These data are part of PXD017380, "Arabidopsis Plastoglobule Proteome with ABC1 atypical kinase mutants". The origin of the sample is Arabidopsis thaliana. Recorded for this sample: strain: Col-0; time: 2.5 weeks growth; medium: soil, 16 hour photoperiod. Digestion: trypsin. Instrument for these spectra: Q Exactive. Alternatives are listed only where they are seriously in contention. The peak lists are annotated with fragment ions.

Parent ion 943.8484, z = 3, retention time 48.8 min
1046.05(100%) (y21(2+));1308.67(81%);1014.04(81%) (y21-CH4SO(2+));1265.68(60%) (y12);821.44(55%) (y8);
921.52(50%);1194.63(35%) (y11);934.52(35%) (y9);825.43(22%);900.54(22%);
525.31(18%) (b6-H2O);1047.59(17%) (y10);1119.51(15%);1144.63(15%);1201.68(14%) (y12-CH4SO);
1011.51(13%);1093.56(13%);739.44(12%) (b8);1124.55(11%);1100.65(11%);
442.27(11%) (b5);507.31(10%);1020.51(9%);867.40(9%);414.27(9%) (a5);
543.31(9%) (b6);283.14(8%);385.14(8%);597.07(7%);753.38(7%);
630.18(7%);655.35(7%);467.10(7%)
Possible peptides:
* VASAITPVPGGVGPM(+15.99)TIAM(+15.99)LLSNTLTSAK, probable
Molecular formula: C123H213N31O40S2
Precursor error: +7.3 ppm
Share of listed intensity explained: 58%
Cleavages seen: 8 of 28
Precursor neutral mass: 2828.523 Da
Order taken from the database: V1-I5, P7-V8, P9-I17, S22-K29